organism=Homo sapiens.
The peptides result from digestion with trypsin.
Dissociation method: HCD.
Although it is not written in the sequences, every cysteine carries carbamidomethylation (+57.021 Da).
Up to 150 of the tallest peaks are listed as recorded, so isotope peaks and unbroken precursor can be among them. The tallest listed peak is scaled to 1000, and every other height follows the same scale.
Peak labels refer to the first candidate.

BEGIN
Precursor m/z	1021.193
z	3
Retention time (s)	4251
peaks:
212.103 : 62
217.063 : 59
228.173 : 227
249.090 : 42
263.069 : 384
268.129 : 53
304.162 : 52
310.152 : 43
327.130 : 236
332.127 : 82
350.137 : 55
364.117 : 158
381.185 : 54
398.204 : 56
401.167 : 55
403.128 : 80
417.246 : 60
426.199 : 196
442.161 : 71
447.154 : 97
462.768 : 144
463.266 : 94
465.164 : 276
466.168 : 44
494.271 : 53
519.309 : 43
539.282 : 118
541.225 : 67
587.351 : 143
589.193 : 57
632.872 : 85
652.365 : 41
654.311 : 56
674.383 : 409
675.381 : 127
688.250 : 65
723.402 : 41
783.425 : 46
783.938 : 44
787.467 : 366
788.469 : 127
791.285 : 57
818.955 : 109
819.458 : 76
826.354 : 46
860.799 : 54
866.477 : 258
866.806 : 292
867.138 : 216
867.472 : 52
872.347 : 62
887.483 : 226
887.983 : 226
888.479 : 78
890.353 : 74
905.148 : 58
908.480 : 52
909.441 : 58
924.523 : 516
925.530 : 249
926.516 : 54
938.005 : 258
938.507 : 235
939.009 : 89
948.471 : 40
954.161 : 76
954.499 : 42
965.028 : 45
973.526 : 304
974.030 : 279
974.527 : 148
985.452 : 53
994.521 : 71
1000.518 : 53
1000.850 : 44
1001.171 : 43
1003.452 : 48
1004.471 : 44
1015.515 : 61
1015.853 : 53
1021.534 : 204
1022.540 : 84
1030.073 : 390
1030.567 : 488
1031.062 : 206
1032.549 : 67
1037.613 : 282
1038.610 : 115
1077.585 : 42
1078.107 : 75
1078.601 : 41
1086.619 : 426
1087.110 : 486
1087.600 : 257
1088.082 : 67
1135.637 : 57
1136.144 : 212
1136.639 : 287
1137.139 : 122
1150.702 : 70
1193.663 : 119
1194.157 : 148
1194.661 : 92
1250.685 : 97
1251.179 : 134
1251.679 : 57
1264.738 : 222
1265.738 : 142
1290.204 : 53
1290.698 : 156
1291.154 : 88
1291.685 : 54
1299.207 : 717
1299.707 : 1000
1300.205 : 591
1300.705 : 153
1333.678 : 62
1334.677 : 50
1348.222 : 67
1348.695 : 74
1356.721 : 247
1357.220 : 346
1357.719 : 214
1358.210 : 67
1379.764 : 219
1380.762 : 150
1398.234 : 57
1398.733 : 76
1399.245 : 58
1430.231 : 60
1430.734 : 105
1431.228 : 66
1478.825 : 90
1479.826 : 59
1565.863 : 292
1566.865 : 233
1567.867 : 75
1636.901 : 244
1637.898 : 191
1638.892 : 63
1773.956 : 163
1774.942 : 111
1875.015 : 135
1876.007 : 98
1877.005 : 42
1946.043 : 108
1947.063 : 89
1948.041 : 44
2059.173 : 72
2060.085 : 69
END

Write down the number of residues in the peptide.
Residue count: 28.

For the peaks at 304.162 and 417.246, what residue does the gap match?
They sit 113.084 apart, and that matches leucine or isoleucine (L/I) (residue mass 113.084).

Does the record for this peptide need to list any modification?
Yes, the following: oxidation on M3.

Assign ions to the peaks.
304.162 [y2+] | 417.246 [y3+] | 587.351 [y5+] | 674.383 [y6+] | 787.467 [y7+] | 924.523 [y8+] | 462.768 [y8++] | 1037.613 [y9+] | 519.309 [y9++] | 1150.702 [y10+] | 1264.738 [y11+] | 632.872 [y11++] | 1379.764 [y12+] | 1478.825 [y13+] | 1565.863 [y14+] | 783.425 [y14++] | 1636.901 [y15+] | 818.955 [y15++] | 1773.956 [y16+] | 887.483 [y16++] | 1875.015 [y17+] | 938.005 [y17++] | 1946.043 [y18+] | 973.526 [y18++] | 1030.073 [y19++] | 1086.619 [y20++] | 1136.144 [y21++] | 1193.663 [y22++] | 1250.685 [y23++] | 1299.207 [y24++] | 1356.721 [y25++] | 1430.231 [y26++] | 350.137 [b3+] | 465.164 [b4+] | 791.285 [b7+] | 890.353 [b8+] | 1003.452 [b9+] | 1078.107 [y20-NH3++] | 1290.204 [y24-H2O++] | 1290.698 [y24-NH3++] | 1398.234 [y26-CH4SO++] | 332.127 [b3-H2O+] | 401.167 [b4-CH4SO+] | 447.154 [b4-H2O+] | 826.354 [b8-CH4SO+] | 872.347 [b8-H2O+] | 1004.471 [b19-NH3++] | 1015.515 [p-NH3+++] | 212.103 [int. PN] | 249.090 [int. TM(ox)] | 263.069 [int. M(ox)D] | 310.152 [int. ATH] | 327.130 [int. DPN] | 364.117 [int. TM(ox)D] | 426.199 [int. PNDV] | 539.282 [int. PNDVI] | 652.365 [int. PNDVIL] | 463.266 [y8++ M+1] | 466.168 [b4+ M+1] | 675.381 [y6+ M+1] | 788.469 [y7+ M+1] | 819.458 [y15++ M+1] | 887.983 [y16++ M+1] | 888.479 [y16++ M+2] | 925.530 [y8+ M+1] | 938.507 [y17++ M+1] | 939.009 [y17++ M+2] | 974.030 [y18++ M+1] | 974.527 [y18++ M+2] | 1015.853 [p-NH3+++ M+1] | 1030.567 [y19++ M+1] | 1031.062 [y19++ M+2] | 1038.610 [y9+ M+1] | 1078.601 [y20-NH3++ M+1] | 1136.639 [y21++ M+1] | 1137.139 [y21++ M+2] | 1194.157 [y22++ M+1] | 1194.661 [y22++ M+2] | 1251.179 [y23++ M+1] | 1251.679 [y23++ M+2] | 1265.738 [y11+ M+1] | 1299.707 [y24++ M+1] | 1300.205 [y24++ M+2] | 1300.705 [y24++ M+3] | 1357.220 [y25++ M+1] | 1357.719 [y25++ M+2] | 1358.210 [y25++ M+3] | 1380.762 [y12+ M+1] | 1398.733 [y26-CH4SO++ M+1] | 1399.245 [y26-CH4SO++ M+2] | 1430.734 [y26++ M+1] | 1431.228 [y26++ M+2] | 1479.826 [y13+ M+1] | 1566.865 [y14+ M+1] | 1567.867 [y14+ M+2] | 1637.898 [y15+ M+1] | 1638.892 [y15+ M+2] | 1876.007 [y17+ M+1] | 1877.005 [y17+ M+2]

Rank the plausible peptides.
TTM(ox)DPNDVILATHASVDNLLHLSGLLER
P(correct): 0.99

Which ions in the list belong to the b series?
b3, b4, b7, b8 and b9.

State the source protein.
Beta-1,4-glucuronyltransferase 1 (B4GAT1, O43505), residues 88 to 115.

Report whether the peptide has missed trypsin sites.
The peptide contains none.